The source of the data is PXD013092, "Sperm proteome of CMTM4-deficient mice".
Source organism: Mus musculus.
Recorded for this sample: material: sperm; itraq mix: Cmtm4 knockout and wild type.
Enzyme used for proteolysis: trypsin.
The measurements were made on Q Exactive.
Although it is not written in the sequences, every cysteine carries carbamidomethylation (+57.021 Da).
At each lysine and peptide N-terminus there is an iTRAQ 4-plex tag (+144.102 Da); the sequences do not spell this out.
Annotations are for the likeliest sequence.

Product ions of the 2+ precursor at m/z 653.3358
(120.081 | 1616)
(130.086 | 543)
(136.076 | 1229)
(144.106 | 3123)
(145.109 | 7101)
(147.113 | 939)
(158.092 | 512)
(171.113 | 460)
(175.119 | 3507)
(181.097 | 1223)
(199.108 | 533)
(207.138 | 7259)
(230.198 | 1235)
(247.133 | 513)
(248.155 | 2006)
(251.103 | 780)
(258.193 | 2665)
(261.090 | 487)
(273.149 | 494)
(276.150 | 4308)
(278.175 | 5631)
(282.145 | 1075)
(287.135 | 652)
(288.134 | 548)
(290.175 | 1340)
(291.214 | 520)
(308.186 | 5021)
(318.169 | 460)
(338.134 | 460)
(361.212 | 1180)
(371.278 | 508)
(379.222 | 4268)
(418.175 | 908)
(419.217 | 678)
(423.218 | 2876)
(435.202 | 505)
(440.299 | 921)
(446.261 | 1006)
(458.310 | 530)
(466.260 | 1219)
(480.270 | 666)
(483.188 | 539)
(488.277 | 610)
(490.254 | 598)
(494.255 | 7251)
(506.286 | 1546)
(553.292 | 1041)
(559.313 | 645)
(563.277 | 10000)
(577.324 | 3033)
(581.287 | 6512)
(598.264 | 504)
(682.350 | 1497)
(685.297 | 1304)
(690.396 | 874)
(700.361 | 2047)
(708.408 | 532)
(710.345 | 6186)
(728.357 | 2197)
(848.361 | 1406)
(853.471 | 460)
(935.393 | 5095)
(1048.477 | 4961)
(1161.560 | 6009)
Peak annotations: 175.119 -> y1; 435.202 -> y3; 598.264 -> y4; 685.297 -> y5; 848.361 -> y6; 935.393 -> y7; 1048.477 -> y8; 258.193 -> b1; 371.278 -> b2; 458.310 -> b3; 708.408 -> b5; 158.092 -> y1-17; 287.135 -> y2-17; 418.175 -> y3-17; 440.299 -> b3-18; 690.396 -> b5-18; 230.198 -> a1; 338.134 -> int(SYS); 136.076 -> immonium Y; 145.109 -> whole tag
Match: LISYSYMER [secure]
Mods: only the fixed ones
Intensity explained: 26%
Bonds covered: 7 of 8
From protein: Epoxide hydrolase 1 (Ephx1, Q9D379)
Organism: Mus musculus
Order not fixed by the main ion series: M7-E8